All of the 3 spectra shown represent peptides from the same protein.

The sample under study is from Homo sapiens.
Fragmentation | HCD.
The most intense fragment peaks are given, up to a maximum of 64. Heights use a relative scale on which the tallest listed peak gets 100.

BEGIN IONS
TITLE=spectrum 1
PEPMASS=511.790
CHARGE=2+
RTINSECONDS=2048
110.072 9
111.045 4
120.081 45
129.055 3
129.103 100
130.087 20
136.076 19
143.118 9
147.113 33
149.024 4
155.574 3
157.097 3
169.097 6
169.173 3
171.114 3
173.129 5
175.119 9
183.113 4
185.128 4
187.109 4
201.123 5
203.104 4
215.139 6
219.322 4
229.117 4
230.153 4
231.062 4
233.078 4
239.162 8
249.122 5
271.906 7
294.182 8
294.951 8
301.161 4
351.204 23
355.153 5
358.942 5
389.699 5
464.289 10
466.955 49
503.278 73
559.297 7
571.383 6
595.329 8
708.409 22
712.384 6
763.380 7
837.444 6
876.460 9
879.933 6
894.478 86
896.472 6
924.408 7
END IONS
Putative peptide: KGELMIGFK
Estimated probability: 0.99
Also possible: nothing close
Peak assignments:
imm F	120.081
y1-H2O	129.103
y1-NH3	130.087
internal-IG-CO	143.118
y1	147.113
b2-NH3	169.097
internal-IG	171.114
y2	294.182
y3	351.204
y4	464.289
prec-NH3²⁺	503.278
b5	559.297
y5	595.329
y6	708.409
b8	876.460
y8	894.478

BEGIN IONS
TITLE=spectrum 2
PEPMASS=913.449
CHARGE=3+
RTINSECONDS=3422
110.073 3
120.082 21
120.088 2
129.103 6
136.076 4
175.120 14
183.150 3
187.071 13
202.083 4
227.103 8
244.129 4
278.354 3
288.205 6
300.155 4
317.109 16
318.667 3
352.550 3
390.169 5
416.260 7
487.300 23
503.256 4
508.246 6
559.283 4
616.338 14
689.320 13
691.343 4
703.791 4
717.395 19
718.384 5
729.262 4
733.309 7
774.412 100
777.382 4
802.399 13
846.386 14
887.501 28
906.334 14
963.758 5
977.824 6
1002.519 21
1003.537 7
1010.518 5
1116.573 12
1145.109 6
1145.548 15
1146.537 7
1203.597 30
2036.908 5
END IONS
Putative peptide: EGLPEYIDDIFSGVSNDIGTEAQIR
Estimated probability: 0.99
Also possible: nothing close
Peak assignments:
imm F	120.082
imm Y	136.076
y1	175.120
b2	187.071
internal-SN	202.083
internal-PE	227.103
internal-SGV	244.129
y2	288.205
b3	300.155
internal-SND	317.109
internal-PEY	390.169
y3	416.260
y4	487.300
b5-H2O	508.246
y5	616.338
b6	689.320
y6	717.395
internal-PEYIDD	733.309
y7	774.412
b7	802.399
y8	887.501
y9	1002.519
y10	1116.573
b10	1145.548
y11	1203.597

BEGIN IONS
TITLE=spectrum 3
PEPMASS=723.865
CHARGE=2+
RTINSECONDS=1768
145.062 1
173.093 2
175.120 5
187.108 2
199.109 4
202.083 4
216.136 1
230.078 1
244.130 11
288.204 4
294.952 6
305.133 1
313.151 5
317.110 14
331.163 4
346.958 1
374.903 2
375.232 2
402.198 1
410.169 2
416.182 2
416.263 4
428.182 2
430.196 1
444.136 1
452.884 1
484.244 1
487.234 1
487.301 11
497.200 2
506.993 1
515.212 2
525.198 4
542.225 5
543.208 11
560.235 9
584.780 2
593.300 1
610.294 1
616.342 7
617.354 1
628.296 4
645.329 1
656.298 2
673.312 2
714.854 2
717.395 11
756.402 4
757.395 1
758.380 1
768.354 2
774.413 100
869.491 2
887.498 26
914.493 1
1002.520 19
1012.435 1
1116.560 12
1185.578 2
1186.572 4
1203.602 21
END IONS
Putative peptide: SGVSNDIGTEAQIR
Estimated probability: 0.99
Also possible: nothing close
Peak assignments:
b2	145.062
y1	175.120
internal-VS	187.108
internal-SN	202.083
a3	216.136
internal-ND	230.078
b3	244.130
y2	288.204
b4-H2O	313.151
internal-SND	317.110
b4	331.163
internal-VSND	416.182
y3	416.263
b5-NH3	428.182
internal-SNDI	430.196
y4	487.301
b6-H2O	542.225
b6-NH3	543.208
b6	560.235
y11-H2O²⁺	593.300
y5	616.342
b7-NH3	656.298
b7	673.312
prec-H2O²⁺	714.854
y6	717.395
y7-H2O	756.402
y7-NH3	757.395
y7	774.413
y8-H2O	869.491
y8	887.498
y9	1002.520
y10	1116.560
y11-H2O	1185.578
y11-NH3	1186.572
y11	1203.602

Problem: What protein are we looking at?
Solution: Testis-expressed protein 9 (TEX9, Q8N6V9).

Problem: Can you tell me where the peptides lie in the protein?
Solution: EGLPEYIDDIFSGVSNDIGTEAQIR (171-195), SGVSNDIGTEAQIR (182-195), KGELMIGFK (345-353).

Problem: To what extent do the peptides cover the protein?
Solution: That is 34 of 391 residues, so 9%.